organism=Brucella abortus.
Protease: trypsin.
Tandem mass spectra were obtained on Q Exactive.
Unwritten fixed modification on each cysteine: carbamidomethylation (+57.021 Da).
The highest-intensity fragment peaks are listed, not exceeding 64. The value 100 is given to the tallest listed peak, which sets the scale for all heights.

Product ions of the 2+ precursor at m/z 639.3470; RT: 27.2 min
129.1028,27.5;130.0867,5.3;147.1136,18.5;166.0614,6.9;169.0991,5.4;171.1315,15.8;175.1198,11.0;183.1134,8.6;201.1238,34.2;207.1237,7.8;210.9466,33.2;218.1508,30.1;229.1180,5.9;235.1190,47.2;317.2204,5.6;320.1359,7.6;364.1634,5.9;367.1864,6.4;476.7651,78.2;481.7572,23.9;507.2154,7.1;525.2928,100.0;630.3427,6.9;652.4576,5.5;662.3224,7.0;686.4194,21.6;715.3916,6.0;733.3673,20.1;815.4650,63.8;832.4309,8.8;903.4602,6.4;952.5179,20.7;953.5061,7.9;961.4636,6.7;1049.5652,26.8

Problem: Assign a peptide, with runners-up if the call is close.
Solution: EVPHEANLAVAK (confidence 99%)

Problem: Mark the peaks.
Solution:
525.29,y10++
476.77,y9++
815.47,y8
235.12,internal-PH
201.12,a2
218.15,y2
129.10,y1-H2O
1049.57,y10
686.42,y7
952.52,y9
147.11,y1
207.12,internal-PH-CO
662.32,internal-PHEANL
630.34,prec-H2O++
961.46,b9
364.16,internal-PHE
229.12,b2
317.22,y3
130.09,y1-NH3

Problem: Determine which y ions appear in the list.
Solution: y1, y2, y3, y7, y8, y9 and y10.